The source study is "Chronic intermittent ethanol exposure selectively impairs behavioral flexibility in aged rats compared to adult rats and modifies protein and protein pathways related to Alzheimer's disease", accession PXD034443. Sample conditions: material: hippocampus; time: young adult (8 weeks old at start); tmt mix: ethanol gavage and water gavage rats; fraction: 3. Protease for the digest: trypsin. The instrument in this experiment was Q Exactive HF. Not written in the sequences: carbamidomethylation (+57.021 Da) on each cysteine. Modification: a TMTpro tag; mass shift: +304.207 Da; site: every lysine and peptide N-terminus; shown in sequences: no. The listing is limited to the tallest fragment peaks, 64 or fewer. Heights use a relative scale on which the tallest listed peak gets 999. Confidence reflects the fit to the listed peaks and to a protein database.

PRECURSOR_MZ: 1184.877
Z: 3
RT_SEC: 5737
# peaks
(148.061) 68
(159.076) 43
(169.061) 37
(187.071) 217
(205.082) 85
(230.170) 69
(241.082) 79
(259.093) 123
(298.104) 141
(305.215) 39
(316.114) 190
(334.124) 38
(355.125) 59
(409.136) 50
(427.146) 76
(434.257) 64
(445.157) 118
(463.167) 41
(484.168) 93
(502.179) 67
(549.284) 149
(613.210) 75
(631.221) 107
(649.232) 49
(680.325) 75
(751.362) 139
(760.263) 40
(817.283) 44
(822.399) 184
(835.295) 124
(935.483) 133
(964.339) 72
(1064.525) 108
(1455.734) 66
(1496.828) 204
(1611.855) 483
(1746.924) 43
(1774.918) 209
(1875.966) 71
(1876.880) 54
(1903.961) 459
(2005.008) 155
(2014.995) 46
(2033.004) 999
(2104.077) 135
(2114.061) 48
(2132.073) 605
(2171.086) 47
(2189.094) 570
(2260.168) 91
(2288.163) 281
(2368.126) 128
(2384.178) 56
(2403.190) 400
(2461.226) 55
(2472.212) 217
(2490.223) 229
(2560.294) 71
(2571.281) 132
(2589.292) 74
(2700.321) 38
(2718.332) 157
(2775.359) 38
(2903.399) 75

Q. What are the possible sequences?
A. EDMAALEKDYEEVGVDSVEGEGEEEGE
Match probability: 0.99
Also possible: none

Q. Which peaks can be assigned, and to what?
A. {"y1": 148.061, "y2-H2O": 187.071, "y2": 205.082, "int(EE-H2O)": 241.082, "int(EE)": 259.093, "intact tag": 305.215, "y3-H2O": 316.114, "y3": 334.124, "b1": 434.257, "y4-H2O": 445.157, "y4": 463.167, "b2": 549.284, "y6-H2O": 631.221, "y6": 649.232, "b3": 680.325, "b4": 751.362, "y7-H2O": 760.263, "y8-H2O": 817.283, "b5": 822.399, "y8": 835.295, "b6": 935.483, "y9": 964.339, "b7": 1064.525, "b8": 1496.828, "b9": 1611.855, "a10": 1746.924, "b10": 1774.918, "a11": 1875.966, "b11": 1903.961, "a12": 2005.008, "b12-H2O": 2014.995, "b12": 2033.004, "a13": 2104.077, "b13-H2O": 2114.061, "b13": 2132.073, "b14-H2O": 2171.086, "b14": 2189.094, "a15": 2260.168, "b15": 2288.163, "b16": 2403.190, "b17-H2O": 2472.212, "b17": 2490.223, "b18-H2O": 2571.281, "b18": 2589.292, "b19-H2O": 2700.321, "b19": 2718.332, "b20": 2775.359}

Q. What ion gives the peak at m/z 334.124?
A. m/z 334.124, ion y3, the last 3 residues (EGE), charge 1+.

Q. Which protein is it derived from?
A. Tubulin alpha-1A chain (Tuba1a, P68370), residues 423 to 449; it is shared, with other genes numbering 1.

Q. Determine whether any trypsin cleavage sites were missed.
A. After K8; 1 in total.